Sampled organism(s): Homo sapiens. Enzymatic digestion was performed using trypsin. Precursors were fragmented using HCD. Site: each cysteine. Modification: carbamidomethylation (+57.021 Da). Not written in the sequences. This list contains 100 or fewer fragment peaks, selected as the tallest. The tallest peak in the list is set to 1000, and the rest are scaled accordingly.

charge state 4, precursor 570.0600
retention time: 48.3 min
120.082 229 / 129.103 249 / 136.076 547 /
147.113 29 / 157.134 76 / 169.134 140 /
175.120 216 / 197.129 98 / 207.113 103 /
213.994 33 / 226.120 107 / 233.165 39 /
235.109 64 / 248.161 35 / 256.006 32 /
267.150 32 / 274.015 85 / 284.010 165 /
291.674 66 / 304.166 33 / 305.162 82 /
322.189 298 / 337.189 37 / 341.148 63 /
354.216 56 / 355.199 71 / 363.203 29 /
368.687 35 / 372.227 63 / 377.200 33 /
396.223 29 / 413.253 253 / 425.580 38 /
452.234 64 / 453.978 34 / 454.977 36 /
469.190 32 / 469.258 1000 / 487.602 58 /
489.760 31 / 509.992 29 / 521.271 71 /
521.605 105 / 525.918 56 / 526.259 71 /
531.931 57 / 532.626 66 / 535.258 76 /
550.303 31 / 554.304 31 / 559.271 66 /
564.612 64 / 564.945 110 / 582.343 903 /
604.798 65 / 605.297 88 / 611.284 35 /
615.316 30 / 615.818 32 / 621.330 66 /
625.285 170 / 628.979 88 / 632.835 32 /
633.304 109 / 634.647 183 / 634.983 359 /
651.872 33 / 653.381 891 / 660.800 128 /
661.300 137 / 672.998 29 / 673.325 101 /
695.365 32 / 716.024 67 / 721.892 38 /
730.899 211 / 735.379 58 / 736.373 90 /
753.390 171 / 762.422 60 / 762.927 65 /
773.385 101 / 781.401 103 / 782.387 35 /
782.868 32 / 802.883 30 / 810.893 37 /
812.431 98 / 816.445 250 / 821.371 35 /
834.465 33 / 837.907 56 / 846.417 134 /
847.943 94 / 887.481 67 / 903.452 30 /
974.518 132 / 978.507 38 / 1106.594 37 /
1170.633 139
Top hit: [Acetyl]-KKDPNEPQKPVSAYALFFR [strong]; alternatively KKDPNEPQK[Acetyl]PVSAYALFFR [very weak]
Modified residues: acetylation on the N-terminus
Elemental formula: C106H161N27O29
Theoretical neutral mass: 2276.1954 Da
Precursor mass error: +6.8 ppm
Matched intensity: 52%
Observed mass: 2276.211 Da
Marked peaks under the best match: 175.120 [y(1)] | 322.189 [y(2)] | 469.258 [y(3)] | 582.343 [y(4)] | 291.674 [y(4)++] | 653.381 [y(5)] | 816.445 [y(6)] | 887.481 [y(7)] | 974.518 [y(8)] | 1170.633 [y(10)] | 762.422 [y(13)++] | 305.162 [y(2)-NH3] | 452.234 [y(3)-NH3] | 396.223 [b(3)-H2O] | 304.166 [b(5)-H2O++] | 736.373 [b(6)-H2O] | 368.687 [b(6)-H2O++] | 169.134 [PV-CO internal] | 197.129 [PV internal] | 207.113 [AY-CO internal] | 226.120 [PQ internal] | 235.109 [AY internal] | 341.148 [PNE internal] | 354.216 [PQK internal] | 355.199 [PVSA internal] | 120.082 [F immonium] | 136.076 [Y immonium] | 762.927 [y(13)++ isotope]